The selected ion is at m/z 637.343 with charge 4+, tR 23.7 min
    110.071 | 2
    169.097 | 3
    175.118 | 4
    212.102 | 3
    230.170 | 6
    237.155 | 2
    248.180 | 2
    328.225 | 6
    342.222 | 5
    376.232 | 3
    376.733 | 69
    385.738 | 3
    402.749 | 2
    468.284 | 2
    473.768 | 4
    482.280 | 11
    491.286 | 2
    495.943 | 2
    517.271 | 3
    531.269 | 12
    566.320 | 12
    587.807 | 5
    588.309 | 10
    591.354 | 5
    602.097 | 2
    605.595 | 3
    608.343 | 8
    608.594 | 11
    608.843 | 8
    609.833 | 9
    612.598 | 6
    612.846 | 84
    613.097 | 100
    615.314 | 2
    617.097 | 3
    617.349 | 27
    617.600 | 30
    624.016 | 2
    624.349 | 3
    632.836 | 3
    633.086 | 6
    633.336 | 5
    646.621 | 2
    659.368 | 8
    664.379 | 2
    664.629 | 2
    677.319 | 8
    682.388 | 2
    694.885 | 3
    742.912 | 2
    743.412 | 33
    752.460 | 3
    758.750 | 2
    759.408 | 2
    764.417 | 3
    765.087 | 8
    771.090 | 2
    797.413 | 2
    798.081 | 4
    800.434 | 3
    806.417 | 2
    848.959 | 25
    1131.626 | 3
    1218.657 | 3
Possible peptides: {"(+229.16)-SRPLS(+79.97)PNPAVSPK(+229.16)PSSSSGR": "99%"}
PTMs: a TMT 6/10/11-plex tag on the N-terminus, phosphorylation on S5 and a TMT 6/10/11-plex tag on K13
Intensity explained: 70%
Protein match: MAP7 domain-containing protein 1b isoform X1 (map7d1b, A0A8M2BL29)
Protein positions: 393-412
Species: Danio rerio
Neutral mass: 2545.343 Da
Stretches of unproven order: S1-R2, P3-L4, P12-K13, P14-G19
Ions assigned:
613.097  precursor-H3PO4++++ isotope
612.846  precursor-H3PO4++++
376.733  b5-H3PO4++
743.412  y13++
848.959  y15++
566.320  y9++
531.269  b7++
482.280  b7-H3PO4++
609.833  y10++
659.368  y11++
677.319  y7
633.086  precursor-NH3++++
230.170  cleaved tag
633.336  precursor-NH3++++ isotope
342.222  b4++
175.118  y1
800.434  y14++
212.102  int(PN)
1218.657  y10
624.349  b13+++ isotope
694.885  y12++
632.836  precursor-H2O++++
752.460  b5-H3PO4
169.097  int(PA)
1131.626  y9
237.155  b2++
624.016  b13+++
495.943  y13+++
615.314  b9++

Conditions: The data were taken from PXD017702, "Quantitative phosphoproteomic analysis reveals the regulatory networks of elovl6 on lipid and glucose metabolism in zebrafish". Species of origin: Danio rerio. The protease here was trypsin. Recorded with HCD fragmentation (instrument: Q Exactive Plus).